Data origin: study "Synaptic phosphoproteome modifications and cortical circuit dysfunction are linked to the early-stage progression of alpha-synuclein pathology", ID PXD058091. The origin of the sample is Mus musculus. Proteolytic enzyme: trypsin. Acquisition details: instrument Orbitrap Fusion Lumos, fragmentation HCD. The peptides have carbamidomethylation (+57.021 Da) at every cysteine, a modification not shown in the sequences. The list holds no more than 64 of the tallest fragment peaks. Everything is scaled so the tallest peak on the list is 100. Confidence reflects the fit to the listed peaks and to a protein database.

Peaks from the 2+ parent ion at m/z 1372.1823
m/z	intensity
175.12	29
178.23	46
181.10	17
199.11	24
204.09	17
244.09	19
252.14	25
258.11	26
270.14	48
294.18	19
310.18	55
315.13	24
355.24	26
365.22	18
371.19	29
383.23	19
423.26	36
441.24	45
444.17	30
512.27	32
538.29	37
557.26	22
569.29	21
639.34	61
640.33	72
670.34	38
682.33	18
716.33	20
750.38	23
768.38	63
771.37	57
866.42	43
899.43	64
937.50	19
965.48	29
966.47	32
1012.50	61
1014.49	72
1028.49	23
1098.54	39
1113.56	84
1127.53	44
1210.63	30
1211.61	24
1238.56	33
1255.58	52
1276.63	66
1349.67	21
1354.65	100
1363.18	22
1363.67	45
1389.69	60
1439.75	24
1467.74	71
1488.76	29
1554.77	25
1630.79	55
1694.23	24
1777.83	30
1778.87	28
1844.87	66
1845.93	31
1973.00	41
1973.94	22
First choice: APTIEQMKDVYIVQDLMETDLYK
Probability correct: 0.99
Modified residues: none | Chemical formula: C122H195N27O40S2 | Monoisotopic mass: 2742.3496 Da | Precursor error: +0.2 ppm | Intensity explained: 73% | Backbone bonds with an ion: 19 of 22 | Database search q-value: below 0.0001 | Observed mass: 2742.350 Da
What each peak is: PT-18 internal 181.10, PT internal 199.11, QD internal 244.09, b3-18 252.14, EQ internal 258.11, b3 270.14, y2 310.18, a4 355.24, b4-18 365.22, IEQ internal 371.19, b4 383.23, y3 423.26, PTIE internal 441.24, b5 512.27, y4 538.29, PTIEQ internal 569.29, y5 639.34, b6 640.33, y6-18 750.38, y6 768.38, b7 771.37, b15(2+) 866.42, y7 899.43, y8 1012.50, b9 1014.49, b10 1113.56, y9 1127.53, y10-17 1238.56, y10 1255.58, b11 1276.63, y11 1354.65, precursor-18(2+) 1363.18, precursor-17(2+) 1363.67, b12 1389.69, y12 1467.74, b13 1488.76, y13 1630.79, y15 1844.87, y16 1973.00
Likely also present: ADQELLMYSHDNIICGITSVAFSR [z=2] - y1 175.12, b3 315.13, b4 444.17, b5 557.26, b6 670.34, y9 937.50